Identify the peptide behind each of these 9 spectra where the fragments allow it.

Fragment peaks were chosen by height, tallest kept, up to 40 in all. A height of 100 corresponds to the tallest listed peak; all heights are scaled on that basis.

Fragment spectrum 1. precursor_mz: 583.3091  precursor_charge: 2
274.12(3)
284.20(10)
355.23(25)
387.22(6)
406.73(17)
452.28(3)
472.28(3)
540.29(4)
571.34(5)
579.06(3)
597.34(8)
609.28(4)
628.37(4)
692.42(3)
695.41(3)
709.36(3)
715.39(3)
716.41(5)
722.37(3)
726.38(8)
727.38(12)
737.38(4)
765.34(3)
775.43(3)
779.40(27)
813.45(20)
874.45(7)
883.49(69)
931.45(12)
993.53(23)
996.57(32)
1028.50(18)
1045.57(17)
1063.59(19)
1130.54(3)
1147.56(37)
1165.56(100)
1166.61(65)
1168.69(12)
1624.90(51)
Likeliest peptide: TAK[hydroxyisobutyryl]GLDFEAK
Estimated confidence: 40%
Precursor neutral mass: 1164.604 Da
Annotation:
274.12(3) ?
284.20(10) ?
355.23(25) ?
387.22(6) b3
406.73(17) ?
452.28(3) ?
472.28(3) ?
540.29(4) ?
571.34(5) ?
579.06(3) ?
597.34(8) ?
609.28(4) y5
628.37(4) ?
692.42(3) ?
695.41(3) ?
709.36(3) ?
715.39(3) ?
716.41(5) ?
722.37(3) y6
726.38(8) ?
727.38(12) ?
737.38(4) ?
765.34(3) ?
775.43(3) ?
779.40(27) y7
813.45(20) ?
874.45(7) ?
883.49(69) ?
931.45(12) b8-NH3
993.53(23) y8
996.57(32) ?
1028.50(18) ?
1045.57(17) ?
1063.59(19) ?
1130.54(3) ?
1147.56(37) ?
1165.56(100) ?
1166.61(65) ?
1168.69(12) ?
1624.90(51) ?

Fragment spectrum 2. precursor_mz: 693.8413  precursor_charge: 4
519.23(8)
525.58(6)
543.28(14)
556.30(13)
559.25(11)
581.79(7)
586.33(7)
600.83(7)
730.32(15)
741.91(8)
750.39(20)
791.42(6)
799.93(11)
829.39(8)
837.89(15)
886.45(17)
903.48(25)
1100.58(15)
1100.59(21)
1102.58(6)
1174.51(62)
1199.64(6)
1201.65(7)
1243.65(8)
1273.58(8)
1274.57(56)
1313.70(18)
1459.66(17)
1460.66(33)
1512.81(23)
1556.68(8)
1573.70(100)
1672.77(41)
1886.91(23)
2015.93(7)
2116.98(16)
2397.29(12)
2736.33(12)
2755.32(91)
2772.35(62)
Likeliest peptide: KEDAVLTEK[hydroxyisobutyryl]VNWVGC[Carbamidomethyl]QGSEPHFR
Estimated confidence: 90%
Error: +0.9 ppm
Share of listed intensity explained: 59%
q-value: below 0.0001
Source protein: Sulfhydryl oxidase 1 (Qsox1, Q8BND5)
Species: Mus musculus
Precursor neutral mass: 2771.336 Da
Annotation:
519.23(8) ?
525.58(6) ?
543.28(14) b5
556.30(13) y4
559.25(11) y9²⁺
581.79(7) ?
586.33(7) ?
600.83(7) ?
730.32(15) y12²⁺
741.91(8) ?
750.39(20) b12²⁺
791.42(6) b13-NH3²⁺
799.93(11) b13²⁺
829.39(8) y7
837.89(15) ?
886.45(17) b8
903.48(25) ?
1100.58(15) b9
1100.59(21) ?
1102.58(6) ?
1174.51(62) y10
1199.64(6) b10
1201.65(7) ?
1243.65(8) ?
1273.58(8) y11
1274.57(56) ?
1313.70(18) b11
1459.66(17) y12
1460.66(33) ?
1512.81(23) ?
1556.68(8) y13-NH3
1573.70(100) y13
1672.77(41) y14
1886.91(23) y15
2015.93(7) y16
2116.98(16) y17
2397.29(12) ?
2736.33(12) ?
2755.32(91) ?
2772.35(62) precursor

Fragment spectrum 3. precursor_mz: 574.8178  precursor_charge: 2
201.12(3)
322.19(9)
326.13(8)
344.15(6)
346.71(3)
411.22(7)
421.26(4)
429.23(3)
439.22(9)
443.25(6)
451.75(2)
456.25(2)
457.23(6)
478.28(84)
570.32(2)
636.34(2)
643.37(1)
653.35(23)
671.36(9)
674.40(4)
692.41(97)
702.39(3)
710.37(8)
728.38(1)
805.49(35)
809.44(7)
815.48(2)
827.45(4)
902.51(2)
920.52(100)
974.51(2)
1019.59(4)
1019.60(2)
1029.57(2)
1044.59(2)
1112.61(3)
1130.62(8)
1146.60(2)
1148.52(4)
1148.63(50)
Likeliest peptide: EVDIK[hydroxyisobutyryl]GVFR
Estimated confidence: 90%
Error: -2.3 ppm
Share of listed intensity explained: 91%
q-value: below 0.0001
Source protein: Sorbitol dehydrogenase (Sord, Q64442)
Species: Mus musculus
Precursor neutral mass: 1147.621 Da
Annotation:
201.12(3) a2
322.19(9) y2
326.13(8) b3-H2O
344.15(6) b3
346.71(3) y5²⁺
411.22(7) ?
421.26(4) y3
429.23(3) ?
439.22(9) b4-H2O
443.25(6) int(DIK[hydroxyisobutyryl])
451.75(2) y7-H2O²⁺
456.25(2) ?
457.23(6) b4
478.28(84) y4
570.32(2) ?
636.34(2) ?
643.37(1) a5
653.35(23) b5-H2O
671.36(9) b5
674.40(4) ?
692.41(97) y5
702.39(3) ?
710.37(8) b6-H2O
728.38(1) b6
805.49(35) y6
809.44(7) b7-H2O
815.48(2) ?
827.45(4) b7
902.51(2) y7-H2O
920.52(100) y7
974.51(2) b8
1019.59(4) y8
1019.60(2) ?
1029.57(2) ?
1044.59(2) ?
1112.61(3) ?
1130.62(8) ?
1146.60(2) ?
1148.52(4) ?
1148.63(50) precursor

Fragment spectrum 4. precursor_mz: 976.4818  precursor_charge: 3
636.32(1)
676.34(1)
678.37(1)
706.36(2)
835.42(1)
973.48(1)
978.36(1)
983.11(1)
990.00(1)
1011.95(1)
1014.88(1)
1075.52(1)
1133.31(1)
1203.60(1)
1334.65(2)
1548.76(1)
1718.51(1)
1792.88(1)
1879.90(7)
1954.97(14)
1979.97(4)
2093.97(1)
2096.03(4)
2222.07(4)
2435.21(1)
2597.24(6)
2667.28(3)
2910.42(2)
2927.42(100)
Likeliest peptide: LFAC[Carbamidomethyl]K[hydroxyisobutyryl]QDVSPFNVVAWHGNYTPYK
Estimated confidence: 40%
Precursor neutral mass: 2926.424 Da
Annotation:
636.32(1) ?
676.34(1) ?
678.37(1) a5
706.36(2) b5
835.42(1) ?
973.48(1) ?
978.36(1) ?
983.11(1) ?
990.00(1) y17²⁺
1011.95(1) ?
1014.88(1) ?
1075.52(1) ?
1133.31(1) ?
1203.60(1) ?
1334.65(2) ?
1548.76(1) y13
1718.51(1) ?
1792.88(1) y15
1879.90(7) y16
1954.97(14) ?
1979.97(4) ?
2093.97(1) ?
2096.03(4) ?
2222.07(4) y19
2435.21(1) ?
2597.24(6) ?
2667.28(3) y22
2910.42(2) ?
2927.42(100) precursor

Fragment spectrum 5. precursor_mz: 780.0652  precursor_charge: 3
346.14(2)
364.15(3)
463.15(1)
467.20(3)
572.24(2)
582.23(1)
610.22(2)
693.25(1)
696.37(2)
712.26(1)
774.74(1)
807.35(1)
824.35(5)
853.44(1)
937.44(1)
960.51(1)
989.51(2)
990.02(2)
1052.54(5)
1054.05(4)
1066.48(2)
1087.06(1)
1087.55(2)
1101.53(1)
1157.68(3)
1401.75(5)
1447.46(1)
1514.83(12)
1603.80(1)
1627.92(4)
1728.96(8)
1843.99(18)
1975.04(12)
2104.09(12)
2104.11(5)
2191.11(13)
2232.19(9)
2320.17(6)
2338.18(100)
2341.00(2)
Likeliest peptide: FSEMDTLLEDPVTKEEIK[hydroxyisobutyryl]K
Estimated confidence: 45%
Competing matches: FSEMDTLLEDPVTK[hydroxyisobutyryl]EEIKK (40%)
Localization is not certain.
Source protein: V-type proton ATPase 116 kDa subunit a 4 (Atp6v0a4, Q920R6)
Species: Mus musculus
Precursor neutral mass: 2337.174 Da
Annotation (top candidate):
346.14(2) b3-H2O
364.15(3) b3
463.15(1) int(SEMD)
467.20(3) ?
572.24(2) ?
582.23(1) a5
610.22(2) b5
693.25(1) b6-H2O
696.37(2) ?
712.26(1) ?
774.74(1) ?
807.35(1) ?
824.35(5) b7
853.44(1) ?
937.44(1) b8
960.51(1) ?
989.51(2) ?
990.02(2) ?
1052.54(5) y17²⁺
1054.05(4) ?
1066.48(2) b9
1087.06(1) y18-H2O²⁺
1087.55(2) ?
1101.53(1) ?
1157.68(3) y9
1401.75(5) y11
1447.46(1) ?
1514.83(12) y12
1603.80(1) ?
1627.92(4) y13
1728.96(8) y14
1843.99(18) y15
1975.04(12) y16
2104.09(12) y17
2104.11(5) ?
2191.11(13) y18
2232.19(9) ?
2320.17(6) ?
2338.18(100) precursor
2341.00(2) ?

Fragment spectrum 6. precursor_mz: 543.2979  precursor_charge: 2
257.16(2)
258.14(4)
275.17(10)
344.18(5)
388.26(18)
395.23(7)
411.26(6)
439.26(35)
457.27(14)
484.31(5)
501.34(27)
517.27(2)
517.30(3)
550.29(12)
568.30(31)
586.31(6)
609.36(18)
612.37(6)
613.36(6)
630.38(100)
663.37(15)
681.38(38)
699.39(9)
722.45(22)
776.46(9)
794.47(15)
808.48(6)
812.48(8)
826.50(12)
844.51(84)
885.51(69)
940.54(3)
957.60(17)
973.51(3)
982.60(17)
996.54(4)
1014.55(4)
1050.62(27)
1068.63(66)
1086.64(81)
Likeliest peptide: AEYLK[hydroxyisobutyryl]TFK
Estimated confidence: 90%
Error: +0.7 ppm
Share of listed intensity explained: 15%
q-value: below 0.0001
Precursor neutral mass: 1084.581 Da
Annotation:
257.16(2) ?
258.14(4) ?
275.17(10) ?
344.18(5) ?
388.26(18) ?
395.23(7) y3
411.26(6) ?
439.26(35) ?
457.27(14) ?
484.31(5) ?
501.34(27) ?
517.27(2) ?
517.30(3) ?
550.29(12) ?
568.30(31) ?
586.31(6) ?
609.36(18) y4
612.37(6) ?
613.36(6) ?
630.38(100) ?
663.37(15) ?
681.38(38) ?
699.39(9) ?
722.45(22) y5
776.46(9) ?
794.47(15) ?
808.48(6) ?
812.48(8) ?
826.50(12) ?
844.51(84) ?
885.51(69) y6
940.54(3) ?
957.60(17) ?
973.51(3) ?
982.60(17) ?
996.54(4) y7-H2O
1014.55(4) y7
1050.62(27) ?
1068.63(66) ?
1086.64(81) ?

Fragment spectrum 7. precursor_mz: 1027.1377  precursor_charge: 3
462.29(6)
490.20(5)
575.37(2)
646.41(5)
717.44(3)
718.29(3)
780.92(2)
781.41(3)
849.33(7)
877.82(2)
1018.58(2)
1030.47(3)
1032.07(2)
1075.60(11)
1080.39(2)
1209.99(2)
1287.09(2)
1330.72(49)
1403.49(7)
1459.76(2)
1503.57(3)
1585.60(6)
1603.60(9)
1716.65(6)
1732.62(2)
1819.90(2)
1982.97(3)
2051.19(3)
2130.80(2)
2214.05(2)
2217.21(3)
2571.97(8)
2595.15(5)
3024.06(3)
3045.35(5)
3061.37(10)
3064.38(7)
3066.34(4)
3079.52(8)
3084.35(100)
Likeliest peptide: MTEQPMM[Oxidation]C[Carbamidomethyl]AYC[Carbamidomethyl]VTEPSAGSDVAAIK[hydroxyisobutyryl]TK as its M+1 isotope
Estimated confidence: 35%
Precursor neutral mass: 3078.391 Da (M+1 peak)
Annotation:
462.29(6) y3
490.20(5) b4
575.37(2) y4
646.41(5) y5
717.44(3) y6
718.29(3) b6
780.92(2) y15²⁺
781.41(3) ?
849.33(7) ?
877.82(2) ?
1018.58(2) y9
1030.47(3) ?
1032.07(2) ?
1075.60(11) y10
1080.39(2) ?
1209.99(2) ?
1287.09(2) ?
1330.72(49) y13
1403.49(7) ?
1459.76(2) y14
1503.57(3) ?
1585.60(6) ?
1603.60(9) ?
1716.65(6) ?
1732.62(2) ?
1819.90(2) y17
1982.97(3) y18
2051.19(3) ?
2130.80(2) b19-NH3
2214.05(2) y20
2217.21(3) ?
2571.97(8) ?
2595.15(5) ?
3024.06(3) ?
3045.35(5) ?
3061.37(10) ?
3064.38(7) ?
3066.34(4) ?
3079.52(8) ?
3084.35(100) ?

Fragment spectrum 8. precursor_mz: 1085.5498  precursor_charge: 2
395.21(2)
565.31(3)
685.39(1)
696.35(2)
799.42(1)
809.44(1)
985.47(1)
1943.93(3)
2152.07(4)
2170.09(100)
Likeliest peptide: LINEK[hydroxyisobutyryl]DGETFQLMGLYGR
Estimated confidence: 40%
Precursor neutral mass: 2169.085 Da
Annotation:
395.21(2) y3
565.31(3) y5
685.39(1) ?
696.35(2) y6
799.42(1) b6
809.44(1) y7
985.47(1) ?
1943.93(3) y16
2152.07(4) ?
2170.09(100) precursor

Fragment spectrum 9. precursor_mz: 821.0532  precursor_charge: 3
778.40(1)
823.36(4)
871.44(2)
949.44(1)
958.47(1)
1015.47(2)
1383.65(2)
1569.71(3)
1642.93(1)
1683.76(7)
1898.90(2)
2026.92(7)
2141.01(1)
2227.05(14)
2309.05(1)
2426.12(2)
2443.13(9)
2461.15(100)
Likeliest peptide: YASIEK[hydroxyisobutyryl]NGEFFMSPHDFVTR
Estimated confidence: 40%
Precursor neutral mass: 2460.138 Da
Annotation:
778.40(1) b6
823.36(4) ?
871.44(2) y7
949.44(1) y15²⁺
958.47(1) y8
1015.47(2) ?
1383.65(2) y11
1569.71(3) y13
1642.93(1) ?
1683.76(7) y14
1898.90(2) ?
2026.92(7) y16
2141.01(1) ?
2227.05(14) y18
2309.05(1) ?
2426.12(2) ?
2443.13(9) ?
2461.15(100) precursor

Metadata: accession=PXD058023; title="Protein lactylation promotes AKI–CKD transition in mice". Organism(s): Mus musculus. Peptides were produced with trypsin as the protease. Recorded on timsTOF Pro. Note that fragments of known charge are reported as if singly charged.